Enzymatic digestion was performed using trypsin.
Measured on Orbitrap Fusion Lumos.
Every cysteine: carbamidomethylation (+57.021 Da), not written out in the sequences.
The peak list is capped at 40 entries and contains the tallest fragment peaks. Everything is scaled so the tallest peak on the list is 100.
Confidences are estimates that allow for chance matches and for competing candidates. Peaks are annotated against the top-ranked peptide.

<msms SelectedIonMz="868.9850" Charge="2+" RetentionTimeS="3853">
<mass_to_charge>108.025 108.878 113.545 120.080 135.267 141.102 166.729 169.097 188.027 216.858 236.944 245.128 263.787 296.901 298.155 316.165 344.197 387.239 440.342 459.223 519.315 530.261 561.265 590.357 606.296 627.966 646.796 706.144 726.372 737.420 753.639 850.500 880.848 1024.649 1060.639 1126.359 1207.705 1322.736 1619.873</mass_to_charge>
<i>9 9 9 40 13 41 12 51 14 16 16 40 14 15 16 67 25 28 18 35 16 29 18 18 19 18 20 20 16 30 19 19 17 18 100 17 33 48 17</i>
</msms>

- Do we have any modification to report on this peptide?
  No, there is none to report.

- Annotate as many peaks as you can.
  y10 (1060.639) | b3 (316.165) | b2 (169.097) | y12 (1322.736) | a2 (141.102) | internal PF (245.128) | immonium F (120.080) | internal PFVD (459.223) | y11 (1207.705) | y7 (737.420) | b5 (530.261) | internal PFV (344.197) | y8 (850.500) | internal PFVDF (606.296) | y6 (590.357) | y5 (519.315) | b3-H2O (298.155)

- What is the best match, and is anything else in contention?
  APFVDFPIIFASALTK
Reliability: confident

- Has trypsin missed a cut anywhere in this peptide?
  No.

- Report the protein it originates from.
  GTPase Der (der, A0A0S3ULG1), residues 319 to 334.